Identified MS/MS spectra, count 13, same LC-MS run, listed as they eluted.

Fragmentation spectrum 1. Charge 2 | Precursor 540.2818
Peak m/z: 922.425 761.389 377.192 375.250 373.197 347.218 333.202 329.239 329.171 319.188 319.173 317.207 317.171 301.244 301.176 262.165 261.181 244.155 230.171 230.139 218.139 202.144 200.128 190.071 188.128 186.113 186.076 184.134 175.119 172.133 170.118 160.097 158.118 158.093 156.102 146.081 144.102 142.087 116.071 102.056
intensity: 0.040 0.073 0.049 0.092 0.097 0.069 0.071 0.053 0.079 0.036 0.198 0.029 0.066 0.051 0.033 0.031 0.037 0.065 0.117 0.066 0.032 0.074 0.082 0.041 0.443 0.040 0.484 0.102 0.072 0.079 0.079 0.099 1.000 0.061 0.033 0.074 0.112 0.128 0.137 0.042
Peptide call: [+229.1629]-VTSEDSGR - 0.90
Peak assignments:
* 102.06 = immonium E
* 158.09 = y1-NH3
* 175.12 = y1
* 230.17 = whole tag
* 301.24 = a1
* 319.17 = y3
* 329.24 = b1
* 761.39 = b5

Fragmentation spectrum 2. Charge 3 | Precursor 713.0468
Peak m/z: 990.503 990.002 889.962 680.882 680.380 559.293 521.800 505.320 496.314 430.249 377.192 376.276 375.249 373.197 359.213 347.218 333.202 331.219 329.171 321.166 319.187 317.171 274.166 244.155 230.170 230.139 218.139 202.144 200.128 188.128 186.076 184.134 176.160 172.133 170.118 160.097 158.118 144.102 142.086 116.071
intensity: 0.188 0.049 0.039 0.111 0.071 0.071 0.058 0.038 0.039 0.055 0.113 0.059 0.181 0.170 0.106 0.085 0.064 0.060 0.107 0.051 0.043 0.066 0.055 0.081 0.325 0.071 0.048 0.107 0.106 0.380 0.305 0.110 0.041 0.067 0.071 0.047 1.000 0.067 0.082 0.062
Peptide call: [+229.1629]-EAEQGSGEEK[+229.1629]EEK[+229.1629] - 0.90
Peak assignments:
* 230.17 = whole tag
* 244.16 = y2-H2O++
* 331.22 = a1
* 359.21 = b1
* 376.28 = y1
* 430.25 = b2
* 496.31 = y4++
* 505.32 = y2
* 559.29 = b3
* 889.96 = y12++

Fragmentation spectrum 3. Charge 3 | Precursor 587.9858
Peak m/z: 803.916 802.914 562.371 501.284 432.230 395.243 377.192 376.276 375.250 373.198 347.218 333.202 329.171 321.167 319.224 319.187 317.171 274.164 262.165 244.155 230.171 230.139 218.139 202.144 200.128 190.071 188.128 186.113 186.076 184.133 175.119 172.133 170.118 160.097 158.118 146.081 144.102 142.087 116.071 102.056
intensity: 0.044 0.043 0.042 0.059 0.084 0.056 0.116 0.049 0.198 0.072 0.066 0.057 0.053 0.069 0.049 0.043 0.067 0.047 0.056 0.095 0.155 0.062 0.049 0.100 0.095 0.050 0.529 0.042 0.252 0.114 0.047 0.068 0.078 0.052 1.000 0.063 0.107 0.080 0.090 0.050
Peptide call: [+229.1629]-SDISEPDREQK[+229.1629] - 0.90
Peak assignments:
* 102.06 = immonium E
* 230.17 = whole tag
* 244.16 = y2-NH3++
* 376.28 = y1
* 395.24 = y4++
* 432.23 = b2
* 501.28 = y6++

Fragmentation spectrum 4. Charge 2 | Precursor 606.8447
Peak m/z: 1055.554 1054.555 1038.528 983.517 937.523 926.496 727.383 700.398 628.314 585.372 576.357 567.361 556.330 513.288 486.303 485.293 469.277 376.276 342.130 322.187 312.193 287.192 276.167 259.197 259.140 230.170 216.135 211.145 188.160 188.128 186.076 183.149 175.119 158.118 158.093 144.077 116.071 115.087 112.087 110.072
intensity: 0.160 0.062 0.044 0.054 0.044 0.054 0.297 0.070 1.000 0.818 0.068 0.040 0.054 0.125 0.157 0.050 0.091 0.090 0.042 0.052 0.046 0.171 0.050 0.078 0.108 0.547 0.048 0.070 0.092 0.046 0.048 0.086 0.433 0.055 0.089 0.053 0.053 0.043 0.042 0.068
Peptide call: [+229.1629]-GPEDVPITR - 0.99
Peak assignments:
* 112.09 = immonium R-NH3
* 158.09 = y1-NH3
* 175.12 = y1
* 183.15 = int(PI-CO)
* 211.15 = int(PI)
* 230.17 = whole tag
* 259.14 = y2-NH3
* 259.20 = a1
* 276.17 = y2
* 287.19 = b1
* 312.19 = int(PIT)
* 342.13 = int(PED)
* 469.28 = y4-NH3
* 485.29 = a3
* 486.30 = y4
* 513.29 = b3
* 567.36 = y5-H2O
* 585.37 = y5
* 628.31 = b4
* 700.40 = y6
* 727.38 = b5
* 926.50 = y8
* 937.52 = b7

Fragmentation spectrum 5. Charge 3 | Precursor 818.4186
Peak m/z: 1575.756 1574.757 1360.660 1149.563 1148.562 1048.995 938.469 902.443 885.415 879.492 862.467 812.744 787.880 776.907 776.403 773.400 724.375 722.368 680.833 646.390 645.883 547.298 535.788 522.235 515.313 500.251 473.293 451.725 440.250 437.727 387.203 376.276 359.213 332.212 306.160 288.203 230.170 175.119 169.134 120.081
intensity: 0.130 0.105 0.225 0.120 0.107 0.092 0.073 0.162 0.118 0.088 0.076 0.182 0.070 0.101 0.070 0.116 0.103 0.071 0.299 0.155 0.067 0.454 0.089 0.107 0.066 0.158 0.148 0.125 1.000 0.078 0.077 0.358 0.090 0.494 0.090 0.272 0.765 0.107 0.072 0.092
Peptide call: [+229.1629]-EREEEPVFDVDSEMRK[+229.1629] - 0.99
Peak assignments:
* 120.08 = immonium F
* 230.17 = whole tag
* 332.21 = y3++
* 359.21 = b1
* 376.28 = y1
* 387.20 = b4++
* 440.25 = y5++
* 451.73 = b5++
* 500.25 = b6++
* 515.31 = b2
* 547.30 = y7++
* 646.39 = y3-NH3
* 680.83 = b9++
* 773.40 = b4
* 776.40 = y11++
* 776.91 = y11++ M+1
* 787.88 = b11++
* 812.74 = prec-NH3+++
* 862.47 = y5-NH3
* 879.49 = y5
* 885.42 = b5-NH3
* 902.44 = b5
* 1360.66 = b9
* 1574.76 = b11
* 1575.76 = b11 M+1

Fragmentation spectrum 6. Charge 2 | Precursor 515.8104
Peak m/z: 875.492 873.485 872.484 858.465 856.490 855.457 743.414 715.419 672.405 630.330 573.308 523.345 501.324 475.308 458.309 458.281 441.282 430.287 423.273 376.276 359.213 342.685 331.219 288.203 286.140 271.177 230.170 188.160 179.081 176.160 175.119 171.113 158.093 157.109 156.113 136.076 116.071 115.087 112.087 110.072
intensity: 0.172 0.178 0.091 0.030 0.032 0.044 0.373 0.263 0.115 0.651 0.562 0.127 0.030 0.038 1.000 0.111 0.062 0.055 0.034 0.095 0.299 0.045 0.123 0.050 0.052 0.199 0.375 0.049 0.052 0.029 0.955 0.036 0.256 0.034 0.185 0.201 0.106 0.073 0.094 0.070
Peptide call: [+229.1629]-EVDGLLR - 0.90; alternatively [+229.1629]-EVDAVLR - 0.10
More than one sequence is compatible with the scan.
Peak assignments, assuming the first:
* 112.09 = immonium R-NH3
* 157.11 = y1-H2O
* 158.09 = y1-NH3
* 171.11 = int(GL)
* 175.12 = y1
* 230.17 = whole tag
* 271.18 = y2-NH3
* 286.14 = int(DGL)
* 288.20 = y2
* 331.22 = a1
* 359.21 = b1
* 430.29 = a2
* 441.28 = y4-NH3
* 458.28 = b2
* 458.31 = y4
* 573.31 = b3
* 630.33 = b4
* 672.41 = y6
* 715.42 = a5
* 743.41 = b5

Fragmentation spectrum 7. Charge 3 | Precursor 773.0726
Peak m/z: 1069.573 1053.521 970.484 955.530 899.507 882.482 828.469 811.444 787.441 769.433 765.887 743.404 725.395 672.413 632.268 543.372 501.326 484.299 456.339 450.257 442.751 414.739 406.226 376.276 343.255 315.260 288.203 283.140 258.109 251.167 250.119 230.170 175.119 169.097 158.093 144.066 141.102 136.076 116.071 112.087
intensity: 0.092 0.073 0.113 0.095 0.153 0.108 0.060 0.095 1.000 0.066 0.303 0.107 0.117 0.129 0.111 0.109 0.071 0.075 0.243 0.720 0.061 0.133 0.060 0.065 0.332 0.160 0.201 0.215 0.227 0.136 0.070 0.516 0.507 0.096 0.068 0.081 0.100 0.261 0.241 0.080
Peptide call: [+229.1629]-LLSEDPANYADAPTEGIRR - 0.99
Peak assignments:
* 112.09 = immonium R-NH3
* 136.08 = immonium Y
* 141.10 = int(PA-CO)
* 158.09 = y1-NH3
* 169.10 = int(PA)
* 175.12 = y1
* 230.17 = whole tag
* 251.17 = y4++
* 258.11 = int(ADA)
* 283.14 = int(PAN)
* 315.26 = a1
* 343.26 = b1
* 406.23 = y7-NH3++
* 414.74 = y7++
* 450.26 = y8++
* 456.34 = b2
* 484.30 = y4-NH3
* 501.33 = y4
* 543.37 = b3
* 632.27 = int(PANYAD)
* 672.41 = b4
* 765.89 = y14++
* 769.43 = b5-H2O
* 787.44 = b5
* 811.44 = y7-NH3
* 828.47 = y7
* 882.48 = y8-NH3
* 899.51 = y8
* 955.53 = b7
* 1069.57 = b8

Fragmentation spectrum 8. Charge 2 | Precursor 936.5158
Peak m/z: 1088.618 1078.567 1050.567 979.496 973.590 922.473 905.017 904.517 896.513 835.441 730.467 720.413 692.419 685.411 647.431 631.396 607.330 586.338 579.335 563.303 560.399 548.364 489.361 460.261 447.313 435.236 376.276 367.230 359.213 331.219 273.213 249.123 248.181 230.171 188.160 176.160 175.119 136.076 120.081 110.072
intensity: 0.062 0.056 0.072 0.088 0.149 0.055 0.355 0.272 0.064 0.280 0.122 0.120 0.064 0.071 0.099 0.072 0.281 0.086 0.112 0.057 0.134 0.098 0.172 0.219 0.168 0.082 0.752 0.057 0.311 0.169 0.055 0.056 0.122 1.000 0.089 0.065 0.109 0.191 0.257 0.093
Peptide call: [+229.1629]-ETFIDSGVM[+15.9949]SAIK[+229.1629] - 0.99
Peak assignments:
* 120.08 = immonium F
* 230.17 = whole tag
* 249.12 = int(TF)
* 331.22 = a1
* 359.21 = b1
* 376.28 = y1
* 460.26 = b2
* 489.36 = y2
* 560.40 = y3
* 579.34 = a3
* 607.33 = b3
* 647.43 = y4
* 692.42 = a4
* 720.41 = b4
* 730.47 = y5-CH4SO
* 835.44 = b5
* 904.52 = prec-CH4SO++
* 905.02 = prec-CH4SO++ M+1
* 922.47 = b6
* 973.59 = y8-CH4SO
* 979.50 = b7
* 1050.57 = a8
* 1078.57 = b8
* 1088.62 = y9-CH4SO

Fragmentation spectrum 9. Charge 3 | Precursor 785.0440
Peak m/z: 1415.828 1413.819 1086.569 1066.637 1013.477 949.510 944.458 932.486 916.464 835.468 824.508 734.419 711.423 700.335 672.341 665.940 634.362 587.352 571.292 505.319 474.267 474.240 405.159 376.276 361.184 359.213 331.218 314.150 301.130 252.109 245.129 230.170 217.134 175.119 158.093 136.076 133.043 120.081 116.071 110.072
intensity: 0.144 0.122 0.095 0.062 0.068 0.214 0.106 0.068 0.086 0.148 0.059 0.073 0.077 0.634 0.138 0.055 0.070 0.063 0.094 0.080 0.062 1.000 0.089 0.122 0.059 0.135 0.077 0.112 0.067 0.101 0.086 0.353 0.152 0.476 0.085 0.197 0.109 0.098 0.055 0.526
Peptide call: [+229.1629]-EDPEPFC[+57.0215]YHNTFLLADR - 0.99
Peak assignments:
* 110.07 = immonium H
* 120.08 = immonium F
* 133.04 = immonium C(cam)
* 136.08 = immonium Y
* 158.09 = y1-NH3
* 175.12 = y1
* 217.13 = int(PF-CO)
* 230.17 = whole tag
* 245.13 = int(PF)
* 252.11 = int(HN)
* 301.13 = int(YH)
* 331.22 = a1
* 359.21 = b1
* 361.18 = y3
* 405.16 = int(PFC[+57.0215])
* 474.24 = b2
* 474.27 = y4
* 571.29 = b3
* 587.35 = y5
* 672.34 = a4
* 700.34 = b4
* 734.42 = y6
* 835.47 = y7
* 916.46 = a6
* 932.49 = y8-NH3
* 944.46 = b6
* 949.51 = y8
* 1086.57 = y9

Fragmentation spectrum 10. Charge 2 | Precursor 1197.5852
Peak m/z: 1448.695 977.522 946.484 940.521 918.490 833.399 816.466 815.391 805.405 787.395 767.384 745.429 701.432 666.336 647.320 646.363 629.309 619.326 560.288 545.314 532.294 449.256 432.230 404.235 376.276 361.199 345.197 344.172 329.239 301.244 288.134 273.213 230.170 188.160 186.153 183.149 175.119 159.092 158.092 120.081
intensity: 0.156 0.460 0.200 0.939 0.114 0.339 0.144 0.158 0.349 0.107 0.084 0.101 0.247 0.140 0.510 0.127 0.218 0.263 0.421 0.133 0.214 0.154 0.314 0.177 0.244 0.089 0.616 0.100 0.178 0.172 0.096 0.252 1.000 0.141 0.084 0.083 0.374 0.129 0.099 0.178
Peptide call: [+229.1629]-DSQSWIGGNNEPLTGFTWR - 0.99
Peak assignments:
* 120.08 = immonium F
* 158.09 = y1-NH3
* 159.09 = immonium W
* 175.12 = y1
* 230.17 = whole tag
* 288.13 = int(TW)
* 344.17 = y2-NH3
* 345.20 = b1
* 361.20 = y2
* 404.24 = a2
* 432.23 = b2
* 532.29 = a3
* 560.29 = b3
* 619.33 = a4
* 629.31 = b4-H2O
* 647.32 = b4
* 666.34 = y5
* 767.38 = y6
* 805.41 = a5
* 815.39 = b5-H2O
* 833.40 = b5
* 918.49 = a6
* 946.48 = b6
* 977.52 = y8
* 1448.70 = y13

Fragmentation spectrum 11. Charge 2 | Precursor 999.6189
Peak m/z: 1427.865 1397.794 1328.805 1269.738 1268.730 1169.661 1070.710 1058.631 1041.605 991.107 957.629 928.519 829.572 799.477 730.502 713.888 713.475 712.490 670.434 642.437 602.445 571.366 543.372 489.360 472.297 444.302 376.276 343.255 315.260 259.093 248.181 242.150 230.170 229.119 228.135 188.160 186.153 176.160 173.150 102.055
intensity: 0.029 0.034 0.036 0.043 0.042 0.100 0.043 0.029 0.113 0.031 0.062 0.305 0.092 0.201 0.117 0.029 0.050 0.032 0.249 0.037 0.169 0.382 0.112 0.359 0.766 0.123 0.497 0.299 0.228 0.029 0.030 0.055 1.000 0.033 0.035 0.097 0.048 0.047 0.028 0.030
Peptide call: [+229.1629]-IEVVEELQVQILK[+229.1629] - 0.99
Peak assignments:
* 102.06 = immonium E
* 228.14 = int(QV)
* 229.12 = int(EV)
* 230.17 = whole tag
* 242.15 = int(LQ)
* 259.09 = int(EE)
* 315.26 = a1
* 343.26 = b1
* 376.28 = y1
* 444.30 = a2
* 472.30 = b2
* 489.36 = y2
* 543.37 = a3
* 571.37 = b3
* 602.45 = y3
* 642.44 = a4
* 670.43 = b4
* 712.49 = y4-H2O
* 713.48 = y4-NH3
* 730.50 = y4
* 799.48 = b5
* 829.57 = y5
* 928.52 = b6
* 957.63 = y6
* 991.11 = prec-NH3++
* 1041.61 = b7
* 1070.71 = y7
* 1169.66 = b8
* 1268.73 = b9
* 1269.74 = b9 M+1
* 1328.81 = y9
* 1427.87 = y10

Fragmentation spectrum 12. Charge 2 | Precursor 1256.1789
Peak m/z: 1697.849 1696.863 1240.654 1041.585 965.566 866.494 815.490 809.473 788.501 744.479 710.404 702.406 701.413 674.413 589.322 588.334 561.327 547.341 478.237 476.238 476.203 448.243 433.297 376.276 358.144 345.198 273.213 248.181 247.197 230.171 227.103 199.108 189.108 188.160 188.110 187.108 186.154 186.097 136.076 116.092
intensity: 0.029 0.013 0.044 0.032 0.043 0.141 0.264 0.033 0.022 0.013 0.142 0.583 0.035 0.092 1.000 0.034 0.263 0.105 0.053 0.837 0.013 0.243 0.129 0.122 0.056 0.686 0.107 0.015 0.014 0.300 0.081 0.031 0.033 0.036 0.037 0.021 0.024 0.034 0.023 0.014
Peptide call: [+229.1629]-DMIILPEMVGSMVGVYNGK[+229.1629] - 0.99
Peak assignments:
* 136.08 = immonium Y
* 199.11 = int(PE-CO)
* 227.10 = int(PE)
* 230.17 = whole tag
* 345.20 = b1
* 358.14 = int(PEM)
* 376.28 = y1
* 433.30 = y2
* 448.24 = a2
* 476.24 = b2
* 547.34 = y3
* 561.33 = a3
* 589.32 = b3
* 674.41 = a4
* 702.41 = b4
* 710.40 = y4
* 809.47 = y5
* 815.49 = b5
* 866.49 = y6
* 965.57 = y7
* 1041.59 = b7
* 1240.65 = y10
* 1696.86 = y14

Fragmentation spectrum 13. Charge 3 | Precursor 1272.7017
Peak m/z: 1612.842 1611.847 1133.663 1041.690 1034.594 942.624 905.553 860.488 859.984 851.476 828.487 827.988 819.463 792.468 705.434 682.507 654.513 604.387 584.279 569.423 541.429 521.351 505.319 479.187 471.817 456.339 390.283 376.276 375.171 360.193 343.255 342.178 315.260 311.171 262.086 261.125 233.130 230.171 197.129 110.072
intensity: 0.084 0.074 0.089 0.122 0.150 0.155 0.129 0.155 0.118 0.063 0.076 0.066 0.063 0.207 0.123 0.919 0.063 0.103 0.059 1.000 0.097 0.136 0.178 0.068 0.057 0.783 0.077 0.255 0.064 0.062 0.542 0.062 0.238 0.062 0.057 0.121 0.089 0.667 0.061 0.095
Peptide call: [+229.1629]-ILLLPYVSSELNM[+15.9949]IIM[+15.9949]LPDEHVELSTVEK[+229.1629] - 0.99
Peak assignments:
* 110.07 = immonium H
* 230.17 = whole tag
* 233.13 = int(PY-CO)
* 261.13 = int(PY)
* 262.09 = int(NM[+15.9949])
* 315.26 = a1
* 343.26 = b1
* 360.19 = int(PYV)
* 375.17 = int(LNM[+15.9949])
* 376.28 = y1
* 456.34 = b2
* 479.19 = int(PDEH)
* 505.32 = y2
* 541.43 = a3
* 569.42 = b3
* 604.39 = y3
* 654.51 = a4
* 682.51 = b4
* 705.43 = y4
* 792.47 = y5
* 905.55 = y6
* 942.62 = b6
* 1034.59 = y7
* 1041.69 = b7
* 1133.66 = y8
* 1611.85 = y12
* 1612.84 = y12 M+1

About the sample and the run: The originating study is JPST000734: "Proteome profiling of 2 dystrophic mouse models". The analysed material came from Mus musculus. Sample conditions: strain: C57BL/6 background; material: tibialis anterior muscle; health: mixed: healthy and Duchenne muscular dystrophy models; time: 16 weeks of age; multiplexed genotypes: wild type, mdx, mdx52 (3 mice each); fraction: IEF fraction 33. The proteins were cleaved with trypsin. The peptide ions were fragmented by HCD; the mass spectrometer was Q Exactive.